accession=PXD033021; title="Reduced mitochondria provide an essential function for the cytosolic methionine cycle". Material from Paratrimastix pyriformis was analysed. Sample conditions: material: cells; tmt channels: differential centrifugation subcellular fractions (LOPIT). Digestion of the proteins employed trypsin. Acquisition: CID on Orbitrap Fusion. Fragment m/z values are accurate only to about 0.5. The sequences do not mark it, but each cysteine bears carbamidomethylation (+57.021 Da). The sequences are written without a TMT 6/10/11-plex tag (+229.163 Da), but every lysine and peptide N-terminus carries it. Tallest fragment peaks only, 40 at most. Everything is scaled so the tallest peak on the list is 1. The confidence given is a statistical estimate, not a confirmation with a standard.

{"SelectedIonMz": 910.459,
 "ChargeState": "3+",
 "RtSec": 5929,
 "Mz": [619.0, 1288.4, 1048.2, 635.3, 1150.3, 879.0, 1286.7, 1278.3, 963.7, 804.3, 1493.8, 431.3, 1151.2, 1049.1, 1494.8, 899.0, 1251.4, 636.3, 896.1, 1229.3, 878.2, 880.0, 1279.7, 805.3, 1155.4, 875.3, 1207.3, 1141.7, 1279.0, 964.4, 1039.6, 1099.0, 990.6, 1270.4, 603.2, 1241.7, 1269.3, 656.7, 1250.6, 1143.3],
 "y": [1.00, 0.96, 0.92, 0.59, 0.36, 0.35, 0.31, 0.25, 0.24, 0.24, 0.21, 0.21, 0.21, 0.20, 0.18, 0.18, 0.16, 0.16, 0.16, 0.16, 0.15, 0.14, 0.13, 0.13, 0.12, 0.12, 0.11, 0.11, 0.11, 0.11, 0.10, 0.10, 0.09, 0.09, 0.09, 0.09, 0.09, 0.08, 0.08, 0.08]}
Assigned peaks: 635.3: y5, 619.0: y8(2+), 963.7: y14(2+), 1150.3: y17(2+), 1207.3: y18(2+), 431.3: b2, 804.3: b5, 964.4: b6, 1250.6: b9, 1493.8: b11, 990.6: b13(2+), 1048.2: b14(2+), 1099.0: b15(2+), 1155.4: b16(2+), 1278.3: b18(2+), 1269.3: b18-18(2+), 636.3: y5 isotope, 805.3: b5 isotope, 1494.8: b11 isotope
Likeliest peptide: SNPFECNTAQDKEDTIFVR (very strong)
Modified residues: only the fixed ones
Chemical formula: C112[13C]8H187N29[15N]2O39S
Intensity explained: 57%
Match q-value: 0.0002
Observed mass: 2728.355 Da
Residues whose order the peaks leave open: P3-E5, N7-A9, Q10-D11, K12-E13, F17-V18